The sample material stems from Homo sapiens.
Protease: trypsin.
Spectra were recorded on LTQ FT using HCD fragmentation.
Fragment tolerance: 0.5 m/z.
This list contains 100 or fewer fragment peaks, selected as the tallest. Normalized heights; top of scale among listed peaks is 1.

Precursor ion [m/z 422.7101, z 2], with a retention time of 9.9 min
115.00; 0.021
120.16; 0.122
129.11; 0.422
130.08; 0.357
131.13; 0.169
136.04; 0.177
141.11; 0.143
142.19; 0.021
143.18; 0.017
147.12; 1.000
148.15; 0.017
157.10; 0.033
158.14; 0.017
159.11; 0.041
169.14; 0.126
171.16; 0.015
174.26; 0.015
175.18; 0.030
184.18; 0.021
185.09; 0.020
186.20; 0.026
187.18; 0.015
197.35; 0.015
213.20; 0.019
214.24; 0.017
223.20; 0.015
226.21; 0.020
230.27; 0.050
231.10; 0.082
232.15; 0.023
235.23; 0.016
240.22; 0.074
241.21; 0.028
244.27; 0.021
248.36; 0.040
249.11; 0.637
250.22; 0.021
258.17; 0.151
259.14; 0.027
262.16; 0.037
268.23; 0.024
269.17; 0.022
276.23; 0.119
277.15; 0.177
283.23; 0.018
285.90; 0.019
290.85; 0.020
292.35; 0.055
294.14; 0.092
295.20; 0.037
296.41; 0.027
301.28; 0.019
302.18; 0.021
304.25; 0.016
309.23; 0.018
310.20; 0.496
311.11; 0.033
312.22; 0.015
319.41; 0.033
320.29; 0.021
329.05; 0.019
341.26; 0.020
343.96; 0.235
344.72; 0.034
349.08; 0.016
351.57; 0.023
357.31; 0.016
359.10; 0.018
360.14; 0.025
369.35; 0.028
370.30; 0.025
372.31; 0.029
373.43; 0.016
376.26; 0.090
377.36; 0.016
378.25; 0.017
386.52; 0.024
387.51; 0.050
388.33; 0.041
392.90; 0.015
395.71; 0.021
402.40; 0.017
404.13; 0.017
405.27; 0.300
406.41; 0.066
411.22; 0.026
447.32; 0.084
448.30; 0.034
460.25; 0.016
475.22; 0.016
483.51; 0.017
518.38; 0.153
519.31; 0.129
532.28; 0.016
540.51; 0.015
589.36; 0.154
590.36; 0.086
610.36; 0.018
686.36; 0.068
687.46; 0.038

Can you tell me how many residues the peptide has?
10 residues.

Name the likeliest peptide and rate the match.
1. SAPAAAGGDK (prob. 99%)

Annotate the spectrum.
y1+ at 147.12; y2+ at 262.16; y4+ at 376.26; y5+ at 447.32; y6+ at 518.38; y7+ at 589.36; y8+ at 686.36; y8++ at 343.96; b2+ at 159.11; y1-H2O+ at 129.11; y2-H2O+ at 244.27; y3-NH3+ at 302.18; b2-H2O+ at 141.11; y4+ iso1 at 377.36; y5+ iso1 at 448.30; y8+ iso1 at 687.46